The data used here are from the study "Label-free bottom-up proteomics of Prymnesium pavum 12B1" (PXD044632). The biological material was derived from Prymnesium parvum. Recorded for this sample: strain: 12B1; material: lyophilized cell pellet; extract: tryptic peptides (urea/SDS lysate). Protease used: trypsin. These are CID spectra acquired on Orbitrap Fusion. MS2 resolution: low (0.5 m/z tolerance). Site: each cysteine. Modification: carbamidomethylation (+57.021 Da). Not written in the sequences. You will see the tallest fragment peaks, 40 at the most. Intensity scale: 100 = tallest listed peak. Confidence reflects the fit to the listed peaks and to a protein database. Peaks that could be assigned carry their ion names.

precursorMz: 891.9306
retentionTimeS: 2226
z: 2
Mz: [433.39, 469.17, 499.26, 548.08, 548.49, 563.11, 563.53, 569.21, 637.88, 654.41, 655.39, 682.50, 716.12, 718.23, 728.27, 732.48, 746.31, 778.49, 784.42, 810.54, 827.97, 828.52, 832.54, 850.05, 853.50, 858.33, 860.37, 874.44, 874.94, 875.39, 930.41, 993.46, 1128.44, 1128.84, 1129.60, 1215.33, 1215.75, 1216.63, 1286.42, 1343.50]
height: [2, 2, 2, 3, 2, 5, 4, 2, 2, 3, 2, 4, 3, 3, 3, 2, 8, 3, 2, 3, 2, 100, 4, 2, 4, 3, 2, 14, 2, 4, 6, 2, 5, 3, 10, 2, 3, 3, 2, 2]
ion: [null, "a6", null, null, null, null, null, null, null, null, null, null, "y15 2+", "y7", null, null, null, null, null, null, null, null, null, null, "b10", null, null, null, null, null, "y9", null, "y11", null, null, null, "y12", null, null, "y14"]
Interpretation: APIASGASPTPN[Deamidated]GNSSRPT
Chance of being right: 0.80
Precursor neutral mass: 1781.847 Da